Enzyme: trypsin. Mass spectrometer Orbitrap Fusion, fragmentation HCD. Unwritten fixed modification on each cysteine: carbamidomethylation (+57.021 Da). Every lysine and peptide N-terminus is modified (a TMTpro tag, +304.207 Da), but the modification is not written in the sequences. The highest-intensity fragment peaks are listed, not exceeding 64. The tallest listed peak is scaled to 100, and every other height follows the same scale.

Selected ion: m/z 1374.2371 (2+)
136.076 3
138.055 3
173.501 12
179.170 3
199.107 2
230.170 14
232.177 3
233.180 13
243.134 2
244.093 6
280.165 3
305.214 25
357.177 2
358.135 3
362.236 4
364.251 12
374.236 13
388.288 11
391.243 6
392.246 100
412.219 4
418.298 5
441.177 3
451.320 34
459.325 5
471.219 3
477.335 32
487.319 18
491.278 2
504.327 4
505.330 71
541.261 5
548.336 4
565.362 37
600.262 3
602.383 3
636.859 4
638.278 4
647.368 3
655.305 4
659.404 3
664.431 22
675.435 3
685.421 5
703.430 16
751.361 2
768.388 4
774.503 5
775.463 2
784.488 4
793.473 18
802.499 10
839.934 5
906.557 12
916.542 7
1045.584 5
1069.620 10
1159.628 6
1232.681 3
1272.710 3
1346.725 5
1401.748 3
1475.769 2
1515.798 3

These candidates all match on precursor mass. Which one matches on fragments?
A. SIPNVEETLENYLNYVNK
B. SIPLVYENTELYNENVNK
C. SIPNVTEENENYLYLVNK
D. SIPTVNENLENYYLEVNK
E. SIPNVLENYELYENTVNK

Candidate D: SIPTVNENLENYYLEVNK.

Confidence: 99%
Annotated peaks:
m/z 392.246: b1
m/z 505.330: b2
m/z 565.362: y2
m/z 451.320: y1
m/z 477.335: a2
m/z 305.214: cleaved tag
m/z 664.431: y3
m/z 487.319: b2-H2O
m/z 793.473: y4
m/z 703.430: b4
m/z 364.251: a1
m/z 906.557: y5
m/z 1069.620: y6
m/z 802.499: b5
m/z 916.542: b6
m/z 244.093: int(NE)
m/z 1159.628: b8
m/z 1045.584: b7
m/z 541.261: int(PTVNE)
m/z 1346.725: y8
m/z 685.421: b4-H2O
m/z 774.503: a5
m/z 548.336: y2-NH3
m/z 412.219: int(PTVN)
m/z 784.488: b5-H2O
m/z 655.305: int(PTVNEN)
m/z 1232.681: y7
m/z 1272.710: b9
m/z 136.076: imm. Y
m/z 471.219: int(NENL)
m/z 602.383: b3
m/z 441.177: int(NYY)
m/z 358.135: int(NEN)
m/z 1401.748: b10
m/z 675.435: a4
m/z 1515.798: b11
m/z 357.177: int(ENL)
m/z 775.463: y4-H2O
m/z 1475.769: y9
m/z 199.107: int(PT)
m/z 243.134: int(LE)